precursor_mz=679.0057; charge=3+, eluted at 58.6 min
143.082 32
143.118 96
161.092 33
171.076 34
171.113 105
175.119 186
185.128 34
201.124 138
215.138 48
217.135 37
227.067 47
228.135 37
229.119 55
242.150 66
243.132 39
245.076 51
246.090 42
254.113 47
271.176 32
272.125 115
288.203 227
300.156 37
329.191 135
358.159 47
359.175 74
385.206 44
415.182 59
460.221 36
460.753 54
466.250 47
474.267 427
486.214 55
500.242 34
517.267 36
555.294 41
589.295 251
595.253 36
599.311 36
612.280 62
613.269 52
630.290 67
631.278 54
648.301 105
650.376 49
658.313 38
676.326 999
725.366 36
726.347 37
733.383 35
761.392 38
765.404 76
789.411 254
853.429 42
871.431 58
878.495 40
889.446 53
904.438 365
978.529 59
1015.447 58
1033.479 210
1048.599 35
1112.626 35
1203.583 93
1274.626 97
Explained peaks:
175.119  y1
288.203  y2
474.267  y4
589.295  y5
676.326  y6
789.411  y7
904.438  y8
1033.479  y9
1203.583  y11
1274.626  y12
517.267  b5
648.301  b6
761.392  b7
889.446  b9
271.176  y2-NH3
658.313  y6-H2O
171.076  b2-H2O
272.125  b3-H2O
385.206  b4-H2O
630.290  b6-H2O
631.278  b6-NH3
871.431  b9-H2O
161.092  a2
143.118  int. GL-CO
171.113  int. GL
185.128  int. IA
201.124  int. IS
215.138  int. TL
227.067  int. ED-H2O
228.135  int. LN
229.119  int. DI
242.150  int. IAG
243.132  int. LE
245.076  int. ED
246.090  int. NM
300.156  int. GLE
358.159  int. LED
359.175  int. LNM
415.182  int. GLED
460.221  int. TLNM
Putative peptide: STTLNMIAGLEDISDGELR [confident]
PTMs: none
Molecular formula: C84H143N23O33S
Precursor error: +0.7 ppm
From protein: Sugar transport protein (ABC superfamily, atp_bind) (N-terminal) putative phenotypic repressor of mal operon (C-terminal) (FRAAL3762, Q0RJA7)
Protein's organism: Frankia alni
Measured neutral mass: 2033.995 Da
Stretches of unproven order: S1-N5, G16-E17

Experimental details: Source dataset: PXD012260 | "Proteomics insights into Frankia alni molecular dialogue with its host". The sample was taken from Frankia alni ACN14a. Proteomic profiling of the nitrogen-fixing actinobacterium Frankia alni ACN14a to define proteins involved in its molecular dialogue with its actinorhizal plant host. Sample conditions: strain: ACN14a. The peptides come from proteins digested with trypsin. For these measurements the instrument was Q Exactive.